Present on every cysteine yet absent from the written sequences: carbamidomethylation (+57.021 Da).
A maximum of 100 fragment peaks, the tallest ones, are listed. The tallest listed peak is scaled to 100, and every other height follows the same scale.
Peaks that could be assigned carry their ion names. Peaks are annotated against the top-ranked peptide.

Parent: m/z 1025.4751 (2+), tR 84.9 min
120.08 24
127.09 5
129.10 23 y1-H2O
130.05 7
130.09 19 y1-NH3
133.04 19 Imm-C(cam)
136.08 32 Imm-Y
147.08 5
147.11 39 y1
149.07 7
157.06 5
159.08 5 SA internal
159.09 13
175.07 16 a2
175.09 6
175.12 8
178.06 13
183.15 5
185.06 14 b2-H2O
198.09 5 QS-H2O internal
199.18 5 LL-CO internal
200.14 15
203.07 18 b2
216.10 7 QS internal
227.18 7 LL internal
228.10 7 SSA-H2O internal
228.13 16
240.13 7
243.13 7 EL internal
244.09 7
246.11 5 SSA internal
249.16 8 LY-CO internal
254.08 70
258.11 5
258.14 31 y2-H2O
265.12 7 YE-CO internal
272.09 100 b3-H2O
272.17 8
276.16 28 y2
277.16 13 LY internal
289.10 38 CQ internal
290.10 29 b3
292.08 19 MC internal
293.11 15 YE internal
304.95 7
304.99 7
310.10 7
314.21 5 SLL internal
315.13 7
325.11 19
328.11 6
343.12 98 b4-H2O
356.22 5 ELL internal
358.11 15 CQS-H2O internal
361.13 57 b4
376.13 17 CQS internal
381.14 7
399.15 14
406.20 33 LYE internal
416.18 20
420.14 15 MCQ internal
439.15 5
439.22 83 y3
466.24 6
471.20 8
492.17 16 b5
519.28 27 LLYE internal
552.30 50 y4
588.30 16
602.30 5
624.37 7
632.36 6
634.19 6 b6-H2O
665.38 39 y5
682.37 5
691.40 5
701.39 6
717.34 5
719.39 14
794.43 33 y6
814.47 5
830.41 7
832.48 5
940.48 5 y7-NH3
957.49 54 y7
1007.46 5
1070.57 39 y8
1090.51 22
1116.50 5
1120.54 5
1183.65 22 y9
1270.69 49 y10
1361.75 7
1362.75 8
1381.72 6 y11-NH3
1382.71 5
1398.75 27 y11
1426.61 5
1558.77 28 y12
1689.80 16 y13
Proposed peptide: DSSAMCQSLLYELLYEK
Est. probability: 0.99
PTMs: only the fixed ones
Formula: C89H140N20O31S2
Calculated mass: 2048.9435 Da
Backbone bonds with an ion: 15 of 16
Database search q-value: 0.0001
Organism: Mus musculus
Residues the ladder does not order: D1-S2

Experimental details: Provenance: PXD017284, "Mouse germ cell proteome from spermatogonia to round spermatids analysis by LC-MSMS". The sample derives from Mus musculus. Lysis in urea/thiourea/SDS buffer, DTT reduction, IAM alkylation, trypsin digestion; high-pH reversed-phase fractionation into five fractions; Ultimate 3000 nanoLC with Q Exactive HF data-dependent MS/MS. Recorded for this sample: material: male germ cells; fraction: fraction 3. Digestion: trypsin. Data were collected with HCD fragmentation on Q Exactive HF.